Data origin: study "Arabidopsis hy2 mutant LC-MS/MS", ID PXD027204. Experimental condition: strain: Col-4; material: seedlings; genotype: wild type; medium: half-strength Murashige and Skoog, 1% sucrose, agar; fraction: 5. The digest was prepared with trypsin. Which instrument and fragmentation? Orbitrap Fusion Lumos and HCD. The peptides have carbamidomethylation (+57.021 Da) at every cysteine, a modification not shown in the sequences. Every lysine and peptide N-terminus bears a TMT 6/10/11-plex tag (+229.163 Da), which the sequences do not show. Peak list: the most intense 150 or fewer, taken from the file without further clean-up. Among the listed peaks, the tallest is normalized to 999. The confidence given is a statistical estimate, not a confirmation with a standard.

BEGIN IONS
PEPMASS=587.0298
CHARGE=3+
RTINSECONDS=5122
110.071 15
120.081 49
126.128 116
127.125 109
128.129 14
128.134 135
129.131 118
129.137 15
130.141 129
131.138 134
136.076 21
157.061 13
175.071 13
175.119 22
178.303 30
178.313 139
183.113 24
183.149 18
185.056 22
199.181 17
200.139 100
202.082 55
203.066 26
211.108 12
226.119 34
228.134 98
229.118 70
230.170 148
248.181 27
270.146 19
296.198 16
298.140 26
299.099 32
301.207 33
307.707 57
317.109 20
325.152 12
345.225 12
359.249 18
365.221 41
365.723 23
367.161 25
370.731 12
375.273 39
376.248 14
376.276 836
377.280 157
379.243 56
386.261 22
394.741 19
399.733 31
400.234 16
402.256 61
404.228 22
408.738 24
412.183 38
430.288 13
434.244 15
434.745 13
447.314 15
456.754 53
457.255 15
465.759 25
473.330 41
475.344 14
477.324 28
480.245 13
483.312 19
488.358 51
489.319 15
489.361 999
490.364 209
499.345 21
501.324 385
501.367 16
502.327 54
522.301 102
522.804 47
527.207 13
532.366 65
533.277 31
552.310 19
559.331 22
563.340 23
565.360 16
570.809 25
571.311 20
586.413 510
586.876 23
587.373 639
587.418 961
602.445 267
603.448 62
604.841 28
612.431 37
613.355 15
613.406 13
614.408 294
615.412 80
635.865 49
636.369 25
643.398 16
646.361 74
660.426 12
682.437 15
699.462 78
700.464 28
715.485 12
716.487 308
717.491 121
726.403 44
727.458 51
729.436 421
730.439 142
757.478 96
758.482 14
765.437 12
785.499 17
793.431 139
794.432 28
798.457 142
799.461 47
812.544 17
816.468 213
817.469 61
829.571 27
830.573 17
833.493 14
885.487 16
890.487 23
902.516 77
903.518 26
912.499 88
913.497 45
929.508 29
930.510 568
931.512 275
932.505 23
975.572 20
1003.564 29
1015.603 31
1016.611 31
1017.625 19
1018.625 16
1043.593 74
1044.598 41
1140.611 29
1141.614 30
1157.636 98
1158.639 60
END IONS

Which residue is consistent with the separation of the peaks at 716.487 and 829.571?
With a residue mass of 113.084, leucine or isoleucine (L/I) matches the gap of 113.084.

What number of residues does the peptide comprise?
The peptide is 12 residues long.

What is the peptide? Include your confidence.
#1 ATVLDSNLNIIK - confident, 99%

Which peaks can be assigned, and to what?
- 376.276: y1
- 489.361: y2
- 602.445: y3
- 716.487: y4
- 829.571: y5
- 301.207: b1
- 402.256: b2
- 501.324: b3
- 614.408: b4
- 729.436: b5
- 816.468: b6
- 930.510: b7
- 1043.593: b8
- 1157.636: b9
- 359.249: y1-NH3
- 699.462: y4-NH3
- 812.544: y5-NH3
- 483.312: b3-H2O
- 798.457: b6-H2O
- 912.499: b7-H2O
- 1140.611: b9-NH3
- 473.330: a3
- 586.413: a4
- 902.516: a7
- 1015.603: a8
- 175.071: internal DS-CO
- 185.056: internal DS-H2O
- 200.139: internal NL-CO
- 202.082: internal SN
- 203.066: internal DS
- 228.134: internal NL
- 229.118: internal LD
- 299.099: internal DSN-H2O
- 317.109: internal DSN
- 230.170: cleaved tag
- 126.128: reporter
- 127.125: reporter
- 128.129: reporter
- 128.134: reporter
- 129.131: reporter
- 129.137: reporter
- 130.141: reporter
- 131.138: reporter
- 377.280: y1 isotope
- 490.364: y2 isotope
- 502.327: b3 isotope
- 603.448: y3 isotope
- 615.412: b4 isotope
- 700.464: y4-NH3 isotope
- 717.491: y4 isotope
- 730.439: b5 isotope
- 799.461: b6-H2O isotope
- 817.469: b6 isotope
- 830.573: y5 isotope
- 903.518: a7 isotope
- 913.497: b7-H2O isotope
- 931.512: b7 isotope
- 1016.611: a8 isotope
- 1044.598: b8 isotope
- 1141.614: b9-NH3 isotope
- 1158.639: b9 isotope
Likely co-fragmented peptide: SSELFPIPQGVK/3 at m/z 587.35, with y2 475.344, y3 532.366, b3 533.277, b4 646.361, y4 660.426, y5 757.478, b5 793.431, b6 890.487, b7 1003.564